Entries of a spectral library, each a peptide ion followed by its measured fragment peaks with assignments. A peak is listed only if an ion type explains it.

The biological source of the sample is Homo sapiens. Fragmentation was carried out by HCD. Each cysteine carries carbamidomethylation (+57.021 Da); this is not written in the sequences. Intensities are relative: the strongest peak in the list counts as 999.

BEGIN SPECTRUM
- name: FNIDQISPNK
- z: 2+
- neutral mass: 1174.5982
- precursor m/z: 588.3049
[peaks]
101.07  47 Q immonium, 120.08  999 F immonium, 129.10  185 y1-H2O, 130.09  122 y1-NH3
147.11  308 y1, 157.10  57 int(SP-CO), 185.09  150 int(SP), 229.12  37 int(ID)
234.12  151 a2, 244.09  45 int(DQ), 245.09  142 b2-NH3, 261.16  91 y2
262.12  616 b2, 341.19  60 y3-NH3, 358.21  520 y3, 445.24  353 y4
558.32  119 y5, 686.38  125 y6, 801.41  641 y7, 914.50  380 y8
1028.53  221 y9
END SPECTRUM
Probability correct: 99%

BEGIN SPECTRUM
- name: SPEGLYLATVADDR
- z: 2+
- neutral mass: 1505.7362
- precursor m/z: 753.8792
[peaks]
136.08  252 Y immonium, 157.10  142 a2, 175.12  322 y1, 185.09  279 b2
199.11  46 int(PE-CO), 227.10  120 int(PE), 284.13  45 int(PEG), 290.15  312 y2
296.13  125 b3-H2O, 314.14  150 b3, 353.15  41 b4-H2O, 371.16  244 b4
397.21  110 int(PEGL), 456.25  313 a5, 466.23  152 b5-H2O, 476.21  126 y4
484.24  328 b5, 575.28  153 y5, 619.32  62 a6, 629.30  118 b6-H2O
647.31  124 b6, 676.33  360 y6, 744.87  39 p-H2O++, 747.37  836 y7
760.39  56 b7, 860.45  661 y8, 1023.52  999 y9, 1193.62  358 y11
1322.66  150 y12
END SPECTRUM
Probability correct: 99%

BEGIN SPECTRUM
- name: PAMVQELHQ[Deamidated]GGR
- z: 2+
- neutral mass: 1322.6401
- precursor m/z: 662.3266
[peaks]
110.07  51 H immonium, 141.10  440 a2, 169.10  999 b2, 175.12  191 y1
203.12  92 int(MV-CO), 231.12  53 int(MV), 289.16  274 y3, 300.14  580 b3
371.21  272 a4, 399.21  209 b4, 418.20  305 y4, 527.26  49 b5
555.26  493 y5, 668.35  433 y6, 797.39  330 y7, 925.45  563 y8
1024.52  273 y9, 1155.56  107 y10
END SPECTRUM
Probability correct: 99%